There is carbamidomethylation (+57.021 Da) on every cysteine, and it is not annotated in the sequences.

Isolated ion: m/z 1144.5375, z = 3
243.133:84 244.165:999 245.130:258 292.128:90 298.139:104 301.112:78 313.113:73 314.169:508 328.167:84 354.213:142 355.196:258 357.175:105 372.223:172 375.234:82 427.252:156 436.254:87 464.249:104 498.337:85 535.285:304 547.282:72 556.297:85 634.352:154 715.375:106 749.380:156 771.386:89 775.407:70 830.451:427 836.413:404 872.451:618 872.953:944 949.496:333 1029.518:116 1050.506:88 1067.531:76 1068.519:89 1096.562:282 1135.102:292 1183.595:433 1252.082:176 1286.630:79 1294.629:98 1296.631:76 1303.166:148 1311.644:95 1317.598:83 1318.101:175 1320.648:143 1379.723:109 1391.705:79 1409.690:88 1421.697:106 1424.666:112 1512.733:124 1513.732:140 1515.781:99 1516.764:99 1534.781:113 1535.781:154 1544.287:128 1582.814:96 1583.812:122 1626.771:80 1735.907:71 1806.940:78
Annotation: 244.165 -> y2; 372.223 -> y3; 535.285 -> y4; 634.352 -> y5; 749.380 -> y6; 836.413 -> y7; 949.496 -> y8; 1096.562 -> y9; 1183.595 -> y10; 1311.644 -> y11; 1512.733 -> y13; 1626.771 -> y14; 314.169 -> b3; 427.252 -> b4; 556.297 -> b5; 771.386 -> b7; 354.213 -> y3-H2O; 355.196 -> y3-NH3; 1294.629 -> y11-NH3; 1067.531 -> b10-H2O; 1068.519 -> b10-NH3; 1296.631 -> b12-NH3; 243.133 -> internal LE; 292.128 -> internal YQ; 357.175 -> internal LEN; 1513.732 -> y13 iso1
Assignment: DVVLENTNSLLDFTDENSNQSFLSDVYQPK
Chance of being right: 0.99
Calculated mass: 3430.6052 Da; Mass error: -4.2 ppm; Cleavages seen: 16 of 29; Protein match: BAF chromatin remodeling complex subunit BCL7B b (BCL7B, A0A671WWT3); Protein positions: 79-108; Stretches of unproven order: D1-V3, N6-T7, N8-E16, S18-N19, P29-K30

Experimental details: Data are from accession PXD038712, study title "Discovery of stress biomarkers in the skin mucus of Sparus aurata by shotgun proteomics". The biological source of the sample is Sparus aurata. Enzyme: trypsin. These spectra were measured on Q Exactive.